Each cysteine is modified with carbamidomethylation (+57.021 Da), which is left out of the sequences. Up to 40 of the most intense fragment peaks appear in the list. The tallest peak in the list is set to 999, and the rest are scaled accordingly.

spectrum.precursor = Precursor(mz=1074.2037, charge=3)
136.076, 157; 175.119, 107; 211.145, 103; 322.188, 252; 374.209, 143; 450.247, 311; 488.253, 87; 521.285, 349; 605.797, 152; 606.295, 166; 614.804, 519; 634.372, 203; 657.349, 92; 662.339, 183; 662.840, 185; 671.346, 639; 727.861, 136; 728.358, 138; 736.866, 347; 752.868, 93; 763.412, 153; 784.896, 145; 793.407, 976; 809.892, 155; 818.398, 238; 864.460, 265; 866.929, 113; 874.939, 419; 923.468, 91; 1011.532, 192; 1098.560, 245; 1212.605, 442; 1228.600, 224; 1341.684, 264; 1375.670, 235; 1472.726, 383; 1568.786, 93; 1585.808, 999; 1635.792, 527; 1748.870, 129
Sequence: SLGLFHSANTEALMYPLYNSFTELAQFR [99%]
Modified residues: none
Monoisotopic mass: 3219.5699 Da
Backbone bonds with an ion: 16 of 27
Source protein: Stromelysin-2 (MMP10, P09238)
Position in protein: 222-249
Taxon: Homo sapiens
Precursor neutral mass: 3219.589 Da
Residues whose order the peaks leave open: S1-A12
Peak labels: y13 (1585.808), y13++ (793.407), b13++ (671.346), b15 (1635.792), b12++ (614.804), y10 (1212.605), y14++ (874.939), b14 (1472.726), y4 (521.285), b14++ (736.866), y3 (450.247), y7 (864.460), b13 (1341.684), y2 (322.188), y9 (1098.560), b15++ (818.398), y11 (1375.670), b12 (1228.600), y5 (634.372), y8 (1011.532), b13-H2O++ isotope (662.840), b13-H2O++ (662.339), b12-NH3++ (606.295), Y immonium (136.076), b15-NH3++ (809.892), y6 (763.412), b12-H2O++ (605.797), y13-NH3++ (784.896), YPL internal (374.209), b14-NH3++ (728.358), b14-H2O++ (727.861), y14 (1748.870), b16++ (866.929), y1 (175.119), PL internal (211.145), y13-NH3 (1568.786), b17++ (923.468), PLYN internal (488.253)

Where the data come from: organism=Homo sapiens. Dissociation method: HCD.